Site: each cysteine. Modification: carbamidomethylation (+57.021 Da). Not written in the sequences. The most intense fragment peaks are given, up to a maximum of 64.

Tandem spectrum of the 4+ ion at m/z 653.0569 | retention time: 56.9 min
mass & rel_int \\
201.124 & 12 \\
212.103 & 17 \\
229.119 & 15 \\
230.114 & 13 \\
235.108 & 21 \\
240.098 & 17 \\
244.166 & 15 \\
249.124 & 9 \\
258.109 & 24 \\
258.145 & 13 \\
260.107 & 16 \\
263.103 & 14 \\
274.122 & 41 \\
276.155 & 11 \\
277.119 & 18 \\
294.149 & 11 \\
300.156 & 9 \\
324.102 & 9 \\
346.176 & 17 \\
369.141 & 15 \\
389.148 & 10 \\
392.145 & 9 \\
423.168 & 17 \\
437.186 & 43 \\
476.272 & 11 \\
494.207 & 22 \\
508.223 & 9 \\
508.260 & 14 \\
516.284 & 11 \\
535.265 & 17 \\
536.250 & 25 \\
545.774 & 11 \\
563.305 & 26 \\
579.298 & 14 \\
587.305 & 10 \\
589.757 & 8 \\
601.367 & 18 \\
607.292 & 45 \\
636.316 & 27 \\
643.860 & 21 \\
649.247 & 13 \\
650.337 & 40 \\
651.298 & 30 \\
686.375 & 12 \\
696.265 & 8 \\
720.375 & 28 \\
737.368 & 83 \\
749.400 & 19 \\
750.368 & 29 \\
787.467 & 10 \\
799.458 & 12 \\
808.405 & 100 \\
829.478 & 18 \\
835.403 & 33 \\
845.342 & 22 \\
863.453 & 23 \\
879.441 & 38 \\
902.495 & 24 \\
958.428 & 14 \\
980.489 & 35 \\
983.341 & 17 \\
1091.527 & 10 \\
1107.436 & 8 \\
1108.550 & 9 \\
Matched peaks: [(276.155, "y2 +EK"), (476.272, "y4 +SL"), (563.305, "y5 +S"), (650.337, "y6 +S"), (737.368, "y7 +S"), (808.405, "y8 +A"), (879.441, "y9 +A"), (980.489, "y10 +T"), (1108.550, "y11 +Q"), (274.122, "b2 +LC"), (437.186, "b3 +Y"), (536.250, "b4 +V"), (607.292, "b5 +A"), (720.375, "b6 +L"), (835.403, "b7 +D"), (258.145, "y2-H2O"), (1091.527, "y11-NH3"), (545.774, "y11-H2O(2+)"), (508.260, "a4"), (579.298, "a5"), (201.124, "internal SL"), (212.103, "internal QT-H2O"), (229.119, "internal LD"), (230.114, "internal QT"), (235.108, "internal DF-CO"), (240.098, "internal EQ-H2O"), (249.124, "internal FE-CO"), (258.109, "internal EQ"), (260.107, "internal MQ"), (263.103, "internal DF"), (277.119, "internal FE"), (300.156, "internal ALD"), (324.102, "internal CY"), (389.148, "internal QEM"), (392.145, "internal DFE"), (423.168, "internal CYV"), (494.207, "internal CYVA")]
Peptide call: LCYVALDFEQEMQTAASSSSLEK at M+2 (99%)
Modified residues: only the fixed ones; Residues the ladder does not order: L1-C2, F8-M12, S20-L21, E22-K23

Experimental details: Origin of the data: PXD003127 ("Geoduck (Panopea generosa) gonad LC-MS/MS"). Proteomic study of Pacific geoduck clam gonads from males and females sampled at early, middle and late reproductive stages to find protein biomarkers of the reproductive cycle. Each sample was analysed in technical triplicate. Proteolysis was carried out with trypsin. The mass spectrometer used was Q Exactive, with HCD as the fragmentation method.